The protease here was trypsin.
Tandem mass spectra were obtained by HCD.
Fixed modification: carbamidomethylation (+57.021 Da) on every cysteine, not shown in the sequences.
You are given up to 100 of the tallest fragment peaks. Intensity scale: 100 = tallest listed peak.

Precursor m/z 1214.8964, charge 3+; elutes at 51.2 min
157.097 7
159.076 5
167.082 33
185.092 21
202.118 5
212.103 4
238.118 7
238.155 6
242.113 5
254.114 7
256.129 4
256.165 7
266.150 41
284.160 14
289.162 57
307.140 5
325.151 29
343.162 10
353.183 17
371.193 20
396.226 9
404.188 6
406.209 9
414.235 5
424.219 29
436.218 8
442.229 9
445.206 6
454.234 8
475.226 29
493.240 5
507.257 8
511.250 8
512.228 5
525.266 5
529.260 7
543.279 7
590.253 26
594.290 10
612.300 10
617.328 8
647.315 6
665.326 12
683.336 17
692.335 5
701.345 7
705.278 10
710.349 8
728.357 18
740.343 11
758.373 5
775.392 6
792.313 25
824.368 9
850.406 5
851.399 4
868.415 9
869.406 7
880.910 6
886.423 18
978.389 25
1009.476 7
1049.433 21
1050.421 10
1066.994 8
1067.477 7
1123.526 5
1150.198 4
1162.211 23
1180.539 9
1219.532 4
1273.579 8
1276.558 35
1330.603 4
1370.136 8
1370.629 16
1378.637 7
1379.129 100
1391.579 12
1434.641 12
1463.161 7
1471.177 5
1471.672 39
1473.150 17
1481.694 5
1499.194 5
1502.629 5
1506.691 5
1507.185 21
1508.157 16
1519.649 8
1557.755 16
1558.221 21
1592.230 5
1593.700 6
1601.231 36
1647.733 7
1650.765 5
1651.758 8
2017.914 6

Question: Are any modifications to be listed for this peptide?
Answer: Yes, as follows: deamidation on N22.

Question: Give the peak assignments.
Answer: 157.097 internal-SP-28 | 159.076 b(2) | 167.082 internal-SP-18 | 185.092 internal-SP | 212.103 internal-PN | 238.118 y(5)^2 | 256.129 b(3) | 266.150 internal-PSV-18 | 284.160 internal-PSV | 289.162 y(3) | 325.151 b(4)-18 | 343.162 b(4) | 353.183 internal-EQL-18 | 371.193 internal-EQL | 404.188 y(4) | 414.235 a(5) | 424.219 b(5)-18 | 442.229 b(5) | 475.226 y(5) | 511.250 b(6)-18 | 512.228 internal-PNWN | 529.260 b(6) | 543.279 internal-PSVSTA | 590.253 y(6) | 612.300 b(7)-18 | 683.336 b(8)-18 | 701.345 b(8) | 705.278 y(7) | 758.373 b(9) | 792.313 y(8) | 824.368 y(16)^2 | 868.415 b(10)-18 | 869.406 b(10)-17 | 880.910 y(17)^2 | 886.423 b(10) | 978.389 y(9) | 1009.476 y(19)^2 | 1049.433 y(10) | 1123.526 y(21)^2 | 1162.211 y(33)^3 | 1180.539 y(22)^2 | 1219.532 y(12) | 1273.579 y(23)^2 | 1276.558 y(13) | 1330.603 y(24)^2 | 1370.136 y(25)-18^2 | 1370.629 y(25)-17^2 | 1379.129 y(25)^2 | 1391.579 y(14) | 1434.641 y(26)-17^2 | 1463.161 y(27)-17^2 | 1471.672 y(27)^2 | 1502.629 y(15)-17 | 1507.185 y(28)^2 | 1519.649 y(15) | 1592.230 y(30)-18^2 | 1601.231 y(30)^2 | 1647.733 y(16) | 1650.765 y(31)^2 | 2017.914 y(19)

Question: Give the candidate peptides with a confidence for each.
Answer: ASPSVSTAGQPNWNLDEQLKQN[Deamidated]GGLAWSDDADGGR
Certainty: 0.99